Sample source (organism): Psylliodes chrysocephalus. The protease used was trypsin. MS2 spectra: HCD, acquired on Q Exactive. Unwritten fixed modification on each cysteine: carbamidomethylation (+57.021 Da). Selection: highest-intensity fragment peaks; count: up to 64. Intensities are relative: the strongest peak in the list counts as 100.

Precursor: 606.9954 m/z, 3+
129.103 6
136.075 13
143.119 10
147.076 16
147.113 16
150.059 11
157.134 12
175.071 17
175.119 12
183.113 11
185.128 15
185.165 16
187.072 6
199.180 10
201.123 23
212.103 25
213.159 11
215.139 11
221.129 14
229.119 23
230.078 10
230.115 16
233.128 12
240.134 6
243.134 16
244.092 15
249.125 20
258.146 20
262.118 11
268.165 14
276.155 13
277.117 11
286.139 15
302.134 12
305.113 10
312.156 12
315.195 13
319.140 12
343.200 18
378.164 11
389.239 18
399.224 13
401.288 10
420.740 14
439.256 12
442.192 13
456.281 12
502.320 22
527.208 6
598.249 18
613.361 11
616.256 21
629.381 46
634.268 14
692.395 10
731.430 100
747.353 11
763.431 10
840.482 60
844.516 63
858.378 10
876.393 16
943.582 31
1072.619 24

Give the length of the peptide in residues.
17 residues in total.

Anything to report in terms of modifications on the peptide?
No, none.

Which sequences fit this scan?
SSSATEALEVITQLLEK
Estimated confidence: confident

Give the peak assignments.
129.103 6 y1-H2O
136.075 13 ?
143.119 10 ?
147.076 16 a2
147.113 16 y1
150.059 11 ?
157.134 12 ?
175.071 17 b2
175.119 12 ?
183.113 11 ?
185.128 15 ?
185.165 16 ?
187.072 6 ?
199.180 10 ?
201.123 23 ?
212.103 25 ?
213.159 11 ?
215.139 11 ?
221.129 14 ?
229.119 23 ?
230.078 10 ?
230.115 16 ?
233.128 12 ?
240.134 6 ?
243.134 16 ?
244.092 15 b3-H2O
249.125 20 ?
258.146 20 y2-H2O
262.118 11 ?
268.165 14 ?
276.155 13 y2
277.117 11 ?
286.139 15 ?
302.134 12 internal ATE
305.113 10 ?
312.156 12 ?
315.195 13 ?
319.140 12 ?
343.200 18 internal ITQ
378.164 11 ?
389.239 18 y3
399.224 13 ?
401.288 10 ?
420.740 14 ?
439.256 12 ?
442.192 13 ?
456.281 12 internal ITQL
502.320 22 y4
527.208 6 ?
598.249 18 ?
613.361 11 y5-NH3
616.256 21 b7-H2O
629.381 46 ?
634.268 14 b7
692.395 10 ?
731.430 100 y6
747.353 11 b8
763.431 10 ?
840.482 60 ?
844.516 63 y7
858.378 10 b9-H2O
876.393 16 b9
943.582 31 y8
1072.619 24 y9

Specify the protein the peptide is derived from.
Secernin-2 (PSYICH_LOCUS9419, A0A9P0GGZ7), residues 121 to 137.